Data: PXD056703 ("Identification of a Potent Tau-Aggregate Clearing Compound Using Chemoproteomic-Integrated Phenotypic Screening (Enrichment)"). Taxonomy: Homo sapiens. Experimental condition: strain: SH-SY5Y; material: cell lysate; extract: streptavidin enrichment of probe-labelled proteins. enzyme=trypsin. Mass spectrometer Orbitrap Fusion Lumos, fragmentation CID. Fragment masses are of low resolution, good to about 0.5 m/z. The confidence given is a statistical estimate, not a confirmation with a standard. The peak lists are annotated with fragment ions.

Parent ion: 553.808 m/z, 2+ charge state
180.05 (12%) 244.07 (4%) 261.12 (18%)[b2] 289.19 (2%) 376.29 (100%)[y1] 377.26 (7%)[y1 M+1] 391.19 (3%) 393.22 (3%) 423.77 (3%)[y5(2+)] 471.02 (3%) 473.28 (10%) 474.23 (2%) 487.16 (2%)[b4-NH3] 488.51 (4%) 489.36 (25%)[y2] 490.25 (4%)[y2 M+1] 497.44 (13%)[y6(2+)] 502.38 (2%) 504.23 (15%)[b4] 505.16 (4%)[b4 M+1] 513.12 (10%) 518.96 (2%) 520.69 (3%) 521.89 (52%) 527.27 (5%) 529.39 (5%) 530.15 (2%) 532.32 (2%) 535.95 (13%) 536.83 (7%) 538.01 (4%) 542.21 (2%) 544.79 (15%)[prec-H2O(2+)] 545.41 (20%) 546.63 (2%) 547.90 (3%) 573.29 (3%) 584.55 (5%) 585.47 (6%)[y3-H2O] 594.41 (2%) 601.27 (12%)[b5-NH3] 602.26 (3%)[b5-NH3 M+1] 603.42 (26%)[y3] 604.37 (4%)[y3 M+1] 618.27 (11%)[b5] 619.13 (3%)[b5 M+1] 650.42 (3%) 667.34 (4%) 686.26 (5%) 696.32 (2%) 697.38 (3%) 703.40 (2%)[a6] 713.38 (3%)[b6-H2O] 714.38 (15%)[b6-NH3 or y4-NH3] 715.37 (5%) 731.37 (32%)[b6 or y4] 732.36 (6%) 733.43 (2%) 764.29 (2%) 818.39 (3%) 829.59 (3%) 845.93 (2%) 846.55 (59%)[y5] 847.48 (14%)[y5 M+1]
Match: LM(ox)DQNLK(tmt)
Est. probability: 0.99
Mods: oxidation on M2 and a TMT 6/10/11-plex tag on K7
Molecular formula: C44[13C]4H84N11[15N]O15S
Theoretical neutral mass: 1105.6004 Da